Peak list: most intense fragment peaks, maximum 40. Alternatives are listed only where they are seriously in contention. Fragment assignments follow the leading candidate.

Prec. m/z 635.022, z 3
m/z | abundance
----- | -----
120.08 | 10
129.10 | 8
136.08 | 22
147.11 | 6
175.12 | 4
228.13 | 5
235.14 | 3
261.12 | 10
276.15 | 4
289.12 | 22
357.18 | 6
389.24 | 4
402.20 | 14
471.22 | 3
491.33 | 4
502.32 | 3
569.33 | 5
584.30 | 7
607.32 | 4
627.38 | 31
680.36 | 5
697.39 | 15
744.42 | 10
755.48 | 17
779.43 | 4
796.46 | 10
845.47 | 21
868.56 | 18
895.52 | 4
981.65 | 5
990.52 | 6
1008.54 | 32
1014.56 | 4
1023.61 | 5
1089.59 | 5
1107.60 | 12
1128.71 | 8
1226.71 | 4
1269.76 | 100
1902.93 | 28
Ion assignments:
  147.11 y1
  276.15 y2
  389.24 y3
  502.32 y4
  744.42 y6
  845.47 y7
  1008.54 y8
  1107.60 y9
  228.13 b2
  471.22 b4
  584.30 b5
  697.39 b6
  796.46 b7
  895.52 b8
  129.10 y1-H2O
  990.52 y8-H2O
  1089.59 y9-H2O
  680.36 b6-NH3
  779.43 b7-NH3
  357.18 int(NEL)
  136.08 Y immonium
Best candidate: VQNELLVVYTNQLLEK, firm, 99%
Share of listed intensity explained: 39%

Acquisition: Sample: Nicotiana benthamiana. Sample conditions: material: leaf nuclear fractions and isolated Cajal bodies; extract: fluorescence-activated sorted nuclei and particles, crosslink reversed; method: label-free, Orbitrap Exploris 480, top20 HCD; pooled peak list. Peptides were generated by digestion with trypsin. Peaks come from MaxQuant's processed lists, in which most multiply charged fragments are given as 1+.